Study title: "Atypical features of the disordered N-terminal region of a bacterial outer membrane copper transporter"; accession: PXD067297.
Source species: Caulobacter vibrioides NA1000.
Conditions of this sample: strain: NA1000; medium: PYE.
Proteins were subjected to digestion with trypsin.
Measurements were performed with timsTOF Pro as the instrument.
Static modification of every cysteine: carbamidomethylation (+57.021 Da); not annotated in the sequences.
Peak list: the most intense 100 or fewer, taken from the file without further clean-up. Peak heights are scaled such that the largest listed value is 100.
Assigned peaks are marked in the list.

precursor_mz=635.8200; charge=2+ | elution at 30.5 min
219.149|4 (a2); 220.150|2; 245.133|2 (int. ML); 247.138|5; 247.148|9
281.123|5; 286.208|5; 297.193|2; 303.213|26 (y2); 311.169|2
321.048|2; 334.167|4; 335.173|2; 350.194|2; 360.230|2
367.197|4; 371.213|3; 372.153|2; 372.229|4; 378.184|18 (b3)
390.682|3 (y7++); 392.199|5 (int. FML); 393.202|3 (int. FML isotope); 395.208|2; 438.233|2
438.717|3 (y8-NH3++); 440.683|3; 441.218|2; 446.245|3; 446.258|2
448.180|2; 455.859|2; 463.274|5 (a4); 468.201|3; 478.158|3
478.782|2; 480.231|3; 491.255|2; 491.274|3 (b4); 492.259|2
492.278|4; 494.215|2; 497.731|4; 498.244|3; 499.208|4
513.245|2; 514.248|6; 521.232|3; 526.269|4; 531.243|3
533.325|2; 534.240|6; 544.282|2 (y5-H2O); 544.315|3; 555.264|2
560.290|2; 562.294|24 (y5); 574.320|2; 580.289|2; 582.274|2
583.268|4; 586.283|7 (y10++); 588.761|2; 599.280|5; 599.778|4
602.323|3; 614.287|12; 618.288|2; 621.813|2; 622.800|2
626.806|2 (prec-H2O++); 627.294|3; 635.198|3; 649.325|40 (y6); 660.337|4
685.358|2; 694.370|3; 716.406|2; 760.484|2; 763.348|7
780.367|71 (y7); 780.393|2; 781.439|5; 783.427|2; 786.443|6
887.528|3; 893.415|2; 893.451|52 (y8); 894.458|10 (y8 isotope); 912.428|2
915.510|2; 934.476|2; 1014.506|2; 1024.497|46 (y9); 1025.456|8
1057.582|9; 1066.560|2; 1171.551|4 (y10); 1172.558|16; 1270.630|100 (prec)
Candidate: VFMLMSSGDKR
How sure: very strong
Also possible: none
PTMs: none
Precursor error: +3.5 ppm
Matched intensity: 61%
Bond coverage: 7 of 10
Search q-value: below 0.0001
Protein match: TolB protein (CCNA_00115, A0A0H3C2S9)
Species: Caulobacter vibrioides
Measured neutral mass: 1269.625 Da
Order not fixed by the main ion series: S7-D9, K10-R11